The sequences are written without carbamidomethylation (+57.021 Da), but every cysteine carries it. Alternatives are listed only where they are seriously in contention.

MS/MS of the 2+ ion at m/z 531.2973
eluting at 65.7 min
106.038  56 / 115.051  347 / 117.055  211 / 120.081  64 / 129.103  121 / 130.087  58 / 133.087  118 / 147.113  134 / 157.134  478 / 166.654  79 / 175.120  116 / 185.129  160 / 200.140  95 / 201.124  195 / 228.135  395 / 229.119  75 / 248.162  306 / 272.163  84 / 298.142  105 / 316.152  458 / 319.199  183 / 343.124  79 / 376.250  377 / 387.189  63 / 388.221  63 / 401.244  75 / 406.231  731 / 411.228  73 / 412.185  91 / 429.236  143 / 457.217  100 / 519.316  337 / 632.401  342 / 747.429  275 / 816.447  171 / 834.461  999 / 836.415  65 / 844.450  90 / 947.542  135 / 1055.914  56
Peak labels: 147.113 -> y1 +K; 248.162 -> y2 +T; 319.199 -> y3 +A; 406.231 -> y4 +S; 519.316 -> y5 +I; 632.401 -> y6 +L; 747.429 -> y7 +D; 834.461 -> y8 +S; 947.542 -> y9 +L; 115.051 -> b1 +[Carbamyl]-A; 228.135 -> b2 +L; 129.103 -> y1-18; 130.087 -> y1-17; 388.221 -> y4-18; 816.447 -> y8-18; 412.185 -> b4-18; 200.140 -> a2; 201.124 -> internal LS; 229.119 -> internal DL; 272.163 -> internal ISA; 298.142 -> internal LSD-18; 316.152 -> internal LSD; 429.236 -> internal LSDL
Top hit: [Carbamyl]-ALSDLISATK (almost certain, 99%)
Modifications: carbamylation on the N-terminus
Formula: C45H80N12O17
Explained intensity: 72%
Bonds covered: 9 of 9
Observed mass: 1060.580 Da
Residues whose order the peaks leave open: none

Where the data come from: In terms of species, the sample is from Homo sapiens. Experimental condition: clinical group: histologically normal; time: adult; material: heart; extract: basic reversed-phase peptide fractionation; method: basic reversed-phase fractionation, LTQ Orbitrap Velos; fraction: 19. The enzyme used for digestion was trypsin. Acquired with HCD fragmentation.